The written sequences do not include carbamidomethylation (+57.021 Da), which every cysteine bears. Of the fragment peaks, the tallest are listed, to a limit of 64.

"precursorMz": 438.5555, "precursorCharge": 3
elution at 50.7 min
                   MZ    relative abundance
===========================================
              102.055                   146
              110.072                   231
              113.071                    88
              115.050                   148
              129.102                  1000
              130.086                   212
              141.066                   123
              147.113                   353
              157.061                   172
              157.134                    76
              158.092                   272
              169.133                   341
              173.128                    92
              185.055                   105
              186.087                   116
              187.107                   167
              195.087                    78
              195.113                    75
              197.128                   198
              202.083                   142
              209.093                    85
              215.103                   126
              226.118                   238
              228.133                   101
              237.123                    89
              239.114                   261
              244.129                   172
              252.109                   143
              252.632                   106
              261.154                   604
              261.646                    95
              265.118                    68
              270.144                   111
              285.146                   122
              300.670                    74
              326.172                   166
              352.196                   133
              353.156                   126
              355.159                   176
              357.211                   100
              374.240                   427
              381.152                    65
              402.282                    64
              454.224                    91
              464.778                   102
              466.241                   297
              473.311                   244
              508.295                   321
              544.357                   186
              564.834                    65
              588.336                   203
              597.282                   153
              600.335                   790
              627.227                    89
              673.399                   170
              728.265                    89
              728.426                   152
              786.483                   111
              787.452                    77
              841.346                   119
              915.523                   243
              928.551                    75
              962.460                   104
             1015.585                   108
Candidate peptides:
- LTHNMEDVLNK - very strong, 99%
Modified residues: none | Molecular formula: C55H92N16O19S | Precursor mass error: +0.1 ppm | Share of listed intensity explained: 42% | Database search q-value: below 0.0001 | From protein: histidine kinase (cheA, A0AAI8QHY6) | Position in protein: 64-74 | Organism: Helicobacter cinaedi | Measured neutral mass: 1312.645 Da | Residues whose order the peaks leave open: L1-H3
Ion assignments: immonium E = 102.055 | immonium H = 110.072 | y1-H2O = 129.102 | y1-NH3 = 130.086 | y1 = 147.113 | b2-H2O = 197.128 | y2-NH3 = 244.129 | y2 = 261.154 | b3 = 352.196 | int THN = 353.156 | y3-NH3 = 357.211 | y3 = 374.240 | b4 = 466.241 | y4 = 473.311 | y5 = 588.336 | b5 = 597.282 | b7 = 841.346 | y8 = 962.460
Likely also present: SNPVEIEAAVRK, 3+, precursor 438.24. Ions: b2 = 202.083 | y3 = 402.282 | y5 = 544.357 | y6 = 673.399 | y7 = 786.483 | y8 = 915.523

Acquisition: Sample organism: Helicobacter cinaedi CCUG 18818 = ATCC BAA-847. Conditions of this sample: strain: ATCC BAA-847. The peptides result from digestion with trypsin. Data acquired on Q Exactive HF.